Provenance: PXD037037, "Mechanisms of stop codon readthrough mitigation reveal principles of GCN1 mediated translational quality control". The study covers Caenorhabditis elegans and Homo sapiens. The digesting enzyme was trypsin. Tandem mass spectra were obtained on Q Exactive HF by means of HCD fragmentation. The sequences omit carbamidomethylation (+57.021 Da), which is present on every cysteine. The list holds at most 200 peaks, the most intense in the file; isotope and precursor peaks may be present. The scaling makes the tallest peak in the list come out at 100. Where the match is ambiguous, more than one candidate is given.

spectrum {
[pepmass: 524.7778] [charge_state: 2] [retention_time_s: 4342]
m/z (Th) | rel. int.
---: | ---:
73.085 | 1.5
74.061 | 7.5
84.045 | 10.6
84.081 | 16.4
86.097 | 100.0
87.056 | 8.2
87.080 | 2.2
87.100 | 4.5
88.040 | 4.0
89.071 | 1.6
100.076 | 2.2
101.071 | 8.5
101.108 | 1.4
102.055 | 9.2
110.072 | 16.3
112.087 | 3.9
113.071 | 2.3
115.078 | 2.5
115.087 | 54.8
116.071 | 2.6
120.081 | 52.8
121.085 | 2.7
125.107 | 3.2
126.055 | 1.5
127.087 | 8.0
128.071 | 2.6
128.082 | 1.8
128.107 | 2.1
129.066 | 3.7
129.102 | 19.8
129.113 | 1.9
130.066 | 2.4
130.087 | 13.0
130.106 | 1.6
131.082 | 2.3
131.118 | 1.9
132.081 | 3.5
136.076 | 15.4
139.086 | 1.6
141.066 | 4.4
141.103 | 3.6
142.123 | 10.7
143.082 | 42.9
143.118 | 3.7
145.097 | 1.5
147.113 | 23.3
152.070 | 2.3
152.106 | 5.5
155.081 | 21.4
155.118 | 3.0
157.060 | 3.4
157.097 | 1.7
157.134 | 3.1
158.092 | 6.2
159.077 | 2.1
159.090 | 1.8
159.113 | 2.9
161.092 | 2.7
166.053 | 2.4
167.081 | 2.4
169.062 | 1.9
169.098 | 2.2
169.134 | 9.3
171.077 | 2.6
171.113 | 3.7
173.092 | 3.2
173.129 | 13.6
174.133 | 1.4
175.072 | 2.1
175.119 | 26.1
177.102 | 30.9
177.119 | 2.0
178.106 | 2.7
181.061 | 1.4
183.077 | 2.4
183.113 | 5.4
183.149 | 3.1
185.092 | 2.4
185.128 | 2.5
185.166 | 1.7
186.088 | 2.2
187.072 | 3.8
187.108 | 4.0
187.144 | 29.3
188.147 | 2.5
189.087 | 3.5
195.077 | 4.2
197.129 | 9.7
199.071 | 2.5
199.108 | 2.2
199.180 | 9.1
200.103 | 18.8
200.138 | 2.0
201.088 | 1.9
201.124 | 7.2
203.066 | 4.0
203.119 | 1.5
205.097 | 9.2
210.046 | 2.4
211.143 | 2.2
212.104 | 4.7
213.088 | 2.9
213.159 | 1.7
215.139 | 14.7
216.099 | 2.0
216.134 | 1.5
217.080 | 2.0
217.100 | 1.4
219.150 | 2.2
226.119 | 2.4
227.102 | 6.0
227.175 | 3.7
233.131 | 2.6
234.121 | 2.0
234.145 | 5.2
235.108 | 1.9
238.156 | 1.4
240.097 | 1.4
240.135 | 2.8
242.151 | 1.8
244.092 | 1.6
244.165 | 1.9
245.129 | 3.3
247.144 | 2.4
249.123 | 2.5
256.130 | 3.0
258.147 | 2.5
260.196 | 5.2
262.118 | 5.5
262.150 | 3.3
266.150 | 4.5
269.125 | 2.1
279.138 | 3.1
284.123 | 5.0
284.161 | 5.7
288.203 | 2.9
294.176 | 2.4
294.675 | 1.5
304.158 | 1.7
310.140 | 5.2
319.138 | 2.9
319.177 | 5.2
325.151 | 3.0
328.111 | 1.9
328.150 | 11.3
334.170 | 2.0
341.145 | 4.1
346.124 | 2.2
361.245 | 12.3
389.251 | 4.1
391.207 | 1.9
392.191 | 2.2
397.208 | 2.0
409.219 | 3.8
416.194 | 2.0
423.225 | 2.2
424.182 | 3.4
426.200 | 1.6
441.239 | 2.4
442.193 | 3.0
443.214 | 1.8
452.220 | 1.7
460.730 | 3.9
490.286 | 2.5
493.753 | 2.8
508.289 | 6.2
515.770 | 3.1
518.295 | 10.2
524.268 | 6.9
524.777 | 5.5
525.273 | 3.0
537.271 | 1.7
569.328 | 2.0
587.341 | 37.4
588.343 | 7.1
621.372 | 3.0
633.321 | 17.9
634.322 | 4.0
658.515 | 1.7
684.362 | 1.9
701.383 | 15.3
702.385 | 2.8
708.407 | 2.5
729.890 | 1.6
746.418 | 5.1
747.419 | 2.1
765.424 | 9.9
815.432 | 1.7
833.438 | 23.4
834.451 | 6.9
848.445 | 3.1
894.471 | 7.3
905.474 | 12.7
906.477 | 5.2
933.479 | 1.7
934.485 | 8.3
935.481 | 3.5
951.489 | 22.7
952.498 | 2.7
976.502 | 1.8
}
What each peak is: 84.045 -> imm E-H2O, 86.097 -> imm L/I, 87.100 -> imm L/I isotope, 102.055 -> imm E, 112.087 -> imm R-NH3, 120.081 -> imm F, 121.085 -> imm F isotope, 127.087 -> a2+, 129.113 -> imm R, 155.081 -> b2+, 158.092 -> y1-NH3+, 175.119 -> y1+, 240.135 -> internal GSL-H2O, 244.092 -> internal GEG, 256.130 -> a3+, 258.147 -> internal GSL, 262.150 -> y2+, 284.123 -> b3+, 341.145 -> b4+, 391.207 -> y3-H2O+, 392.191 -> y3-NH3+, 409.219 -> y3+, 508.289 -> y4+, 515.770 -> parent-H2O++, 524.777 -> parent++, 621.372 -> y5+, 708.407 -> y6+, 765.424 -> y7+, 894.471 -> y8+, 933.479 -> y9-H2O+, 951.489 -> y9+, 952.498 -> y9+ isotope
Match: PGEGSLVFSR [98%]
Modifications: none; Elemental formula: C46H73N13O15; Calculated monoisotopic mass: 1047.5349 Da; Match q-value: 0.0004; Source protein: Neuroglian (sax-7, Q53U87); Protein's organism: Caenorhabditis elegans